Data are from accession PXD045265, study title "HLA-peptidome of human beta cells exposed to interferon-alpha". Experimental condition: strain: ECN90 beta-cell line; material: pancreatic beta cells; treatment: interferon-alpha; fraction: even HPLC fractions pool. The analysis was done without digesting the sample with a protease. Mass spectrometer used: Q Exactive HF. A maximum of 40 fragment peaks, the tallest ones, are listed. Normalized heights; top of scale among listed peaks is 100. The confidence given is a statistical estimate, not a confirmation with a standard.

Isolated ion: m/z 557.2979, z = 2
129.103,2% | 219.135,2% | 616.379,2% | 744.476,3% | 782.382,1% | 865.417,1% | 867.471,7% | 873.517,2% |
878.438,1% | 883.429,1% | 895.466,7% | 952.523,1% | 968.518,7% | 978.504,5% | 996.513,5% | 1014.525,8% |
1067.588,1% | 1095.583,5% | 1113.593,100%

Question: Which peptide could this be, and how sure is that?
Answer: (pyro)-QEEKRQLTV
Probability correct: 99%

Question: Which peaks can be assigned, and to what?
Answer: 219.135 = y2 | 616.379 = y5 | 744.476 = y6 | 782.382 = b6 | 867.471 = a7 | 873.517 = y7 | 878.438 = b7-NH3 | 895.466 = b7 | 968.518 = a8 | 978.504 = b8-H2O | 996.513 = b8 | 1113.593 = p

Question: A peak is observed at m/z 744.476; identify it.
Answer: The identity of the m/z 744.476 peak is y6: the last 6 residues (KRQLTV), charge 1+.